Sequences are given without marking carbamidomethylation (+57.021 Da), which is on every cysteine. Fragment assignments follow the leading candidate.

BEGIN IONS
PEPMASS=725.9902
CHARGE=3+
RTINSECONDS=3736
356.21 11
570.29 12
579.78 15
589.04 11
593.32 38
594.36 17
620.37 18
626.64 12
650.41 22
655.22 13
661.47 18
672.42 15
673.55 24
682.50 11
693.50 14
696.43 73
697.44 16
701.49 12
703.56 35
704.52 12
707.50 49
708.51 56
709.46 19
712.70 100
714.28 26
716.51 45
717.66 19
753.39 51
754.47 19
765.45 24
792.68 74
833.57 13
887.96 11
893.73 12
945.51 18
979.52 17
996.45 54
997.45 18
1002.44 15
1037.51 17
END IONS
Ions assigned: 570.29 is b9²⁺, 593.32 is b5, 594.36 is b5 iso1, 650.41 is y5, 712.70 is y12²⁺, 753.39 is b6, 754.47 is b6 iso1, 765.45 is y6, 792.68 is y13²⁺, 887.96 is b15²⁺, 979.52 is b8, 1037.51 is y9
Possible peptides:
- EHNIVCPECGSQDFTNIR (strong, 90%)
Monoisotopic mass: 2174.9473 Da | Precursor error: +0.7 ppm | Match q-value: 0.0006

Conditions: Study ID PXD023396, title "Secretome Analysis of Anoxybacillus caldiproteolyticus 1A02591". The sample derives from Thermaerobacillus caldiproteolyticus. Secreted proteases of a thermophilic deep-sea hydrothermal vent bacterium were surveyed to understand its role in organic nitrogen degradation. The strain was grown in casein medium and the culture supernatant proteome was analysed in a single run. Cleavage enzyme: trypsin. Note that the data were acquired on LTQ Orbitrap Elite with CID fragmentation. Fragment masses are of low resolution, good to about 0.5 m/z.